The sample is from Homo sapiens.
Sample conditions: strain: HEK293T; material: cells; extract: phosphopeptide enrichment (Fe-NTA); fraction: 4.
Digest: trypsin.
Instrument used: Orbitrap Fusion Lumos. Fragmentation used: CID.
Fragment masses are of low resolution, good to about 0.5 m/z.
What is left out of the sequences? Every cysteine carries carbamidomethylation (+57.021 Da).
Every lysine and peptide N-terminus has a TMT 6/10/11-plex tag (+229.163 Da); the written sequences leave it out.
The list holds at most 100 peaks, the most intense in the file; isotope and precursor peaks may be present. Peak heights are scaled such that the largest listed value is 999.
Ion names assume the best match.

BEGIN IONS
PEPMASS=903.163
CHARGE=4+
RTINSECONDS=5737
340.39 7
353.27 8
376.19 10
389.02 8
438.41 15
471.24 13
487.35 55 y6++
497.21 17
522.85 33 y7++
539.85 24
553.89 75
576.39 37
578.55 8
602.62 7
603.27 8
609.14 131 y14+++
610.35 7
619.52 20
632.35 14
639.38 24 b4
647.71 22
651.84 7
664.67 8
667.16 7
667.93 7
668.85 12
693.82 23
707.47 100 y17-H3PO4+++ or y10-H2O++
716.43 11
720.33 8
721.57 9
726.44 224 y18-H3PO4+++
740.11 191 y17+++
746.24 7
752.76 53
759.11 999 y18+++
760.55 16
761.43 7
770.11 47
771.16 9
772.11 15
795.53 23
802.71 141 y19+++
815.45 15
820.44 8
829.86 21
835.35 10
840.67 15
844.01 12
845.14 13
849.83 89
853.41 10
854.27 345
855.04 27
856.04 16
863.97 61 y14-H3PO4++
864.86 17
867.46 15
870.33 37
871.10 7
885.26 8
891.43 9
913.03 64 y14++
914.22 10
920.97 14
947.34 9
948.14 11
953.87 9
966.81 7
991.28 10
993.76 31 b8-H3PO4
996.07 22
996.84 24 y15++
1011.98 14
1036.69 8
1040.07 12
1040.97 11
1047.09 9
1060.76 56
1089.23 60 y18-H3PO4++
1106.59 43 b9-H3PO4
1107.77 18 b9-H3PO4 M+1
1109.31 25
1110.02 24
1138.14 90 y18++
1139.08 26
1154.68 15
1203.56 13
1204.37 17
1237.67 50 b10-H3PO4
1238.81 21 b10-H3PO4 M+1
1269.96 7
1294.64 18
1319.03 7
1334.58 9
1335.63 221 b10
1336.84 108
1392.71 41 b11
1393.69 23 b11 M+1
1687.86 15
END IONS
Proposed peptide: QLPALDGS[+79.9663]LMGPES[+79.9663]PPAQEEEAPVS[+79.9663]PHK (prob. 95%)
Monoisotopic mass: 3608.6318 Da | Share of listed intensity explained: 60% | Backbone bonds with an ion: 8 of 27 | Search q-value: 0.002 | Measured neutral mass: 3608.623 Da | Order not shown by the fragments: Q1-A4, L5-L9, P12-E13, P15-E21, P23-K28